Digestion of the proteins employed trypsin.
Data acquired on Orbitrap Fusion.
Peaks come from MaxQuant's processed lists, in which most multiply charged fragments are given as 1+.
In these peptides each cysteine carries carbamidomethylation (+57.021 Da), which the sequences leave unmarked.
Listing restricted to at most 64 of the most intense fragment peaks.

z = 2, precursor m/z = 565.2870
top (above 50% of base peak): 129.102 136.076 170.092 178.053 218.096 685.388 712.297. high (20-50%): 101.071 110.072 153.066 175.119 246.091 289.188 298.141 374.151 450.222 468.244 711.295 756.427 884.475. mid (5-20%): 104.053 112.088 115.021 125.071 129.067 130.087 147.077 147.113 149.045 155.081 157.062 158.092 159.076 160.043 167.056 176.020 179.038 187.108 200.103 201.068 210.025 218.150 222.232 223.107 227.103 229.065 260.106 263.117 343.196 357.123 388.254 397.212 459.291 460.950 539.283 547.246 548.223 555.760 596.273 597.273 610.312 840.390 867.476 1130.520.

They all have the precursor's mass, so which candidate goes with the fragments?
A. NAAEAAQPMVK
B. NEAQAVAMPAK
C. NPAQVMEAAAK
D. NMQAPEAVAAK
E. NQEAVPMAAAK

Best fit: D
b and y ions matched to peaks: 1 for A, 2 for B, 3 for C, 11 for D and 3 for E.

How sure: 99%
Assigned peaks: y1-H2O = 129.10; y7 = 685.39; a2 = 218.10; y8 = 756.43; imm. Q = 101.07; int. APE = 298.14; b3 = 374.15; y9 = 884.48; y3 = 289.19; int. PEAVA = 468.24; b2 = 246.09; y1 = 147.11; y1-NH3 = 130.09; imm. M = 104.05; y7²⁺ = 343.20; b2-NH3 = 229.07; int. PEAVAA = 539.28; y5 = 459.29; b3-NH3 = 357.12; y4 = 388.25; y2 = 218.15